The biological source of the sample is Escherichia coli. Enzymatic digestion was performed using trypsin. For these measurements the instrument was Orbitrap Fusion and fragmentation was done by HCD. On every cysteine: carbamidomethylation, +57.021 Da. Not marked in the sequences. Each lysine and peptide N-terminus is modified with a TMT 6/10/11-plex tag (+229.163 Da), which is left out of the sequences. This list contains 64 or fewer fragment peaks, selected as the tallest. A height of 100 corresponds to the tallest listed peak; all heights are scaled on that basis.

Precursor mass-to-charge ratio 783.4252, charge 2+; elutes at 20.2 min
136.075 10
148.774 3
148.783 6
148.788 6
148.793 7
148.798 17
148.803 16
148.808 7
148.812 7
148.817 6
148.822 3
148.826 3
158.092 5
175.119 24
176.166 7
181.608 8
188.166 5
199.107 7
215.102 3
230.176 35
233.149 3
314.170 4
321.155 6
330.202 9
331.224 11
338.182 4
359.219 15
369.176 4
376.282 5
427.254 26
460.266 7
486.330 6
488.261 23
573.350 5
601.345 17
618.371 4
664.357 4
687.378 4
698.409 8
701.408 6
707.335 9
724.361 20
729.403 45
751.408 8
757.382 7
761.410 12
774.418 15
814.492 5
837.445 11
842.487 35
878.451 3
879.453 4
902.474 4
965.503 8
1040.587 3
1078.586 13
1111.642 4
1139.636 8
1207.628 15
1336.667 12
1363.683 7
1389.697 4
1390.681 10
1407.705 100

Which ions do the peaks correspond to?
175.119 is y1+ +R, 338.182 is y2+ +Y, 724.361 is y6+, 837.445 is y7+ +L, 965.503 is y8+ +Q, 1078.586 is y9+ +L, 1207.628 is y10+ +E, 488.261 is b2+ +EE, 601.345 is b3+ +L, 729.403 is b4+ +Q, 842.487 is b5+ +L, 1040.587 is b7+ +PT, 158.092 is y1-NH3+, 321.155 is y2-NH3+, 707.335 is y6-NH3+, 460.266 is a2+, 573.350 is a3+, 814.492 is a5+, 774.418 is parent-H2O++, 199.107 is int PT, 136.075 is imm Y

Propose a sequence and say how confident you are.
- EELQLPTSTYR (confidence 99%)

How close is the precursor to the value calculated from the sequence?
theoretical_mz=783.4223; error=+3.7 ppm.

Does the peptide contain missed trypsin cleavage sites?
It has none.

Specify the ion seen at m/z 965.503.
m/z: 965.503 | Ion: y8+ | Description: the last 8 residues (QLPTSTYR), charge 1+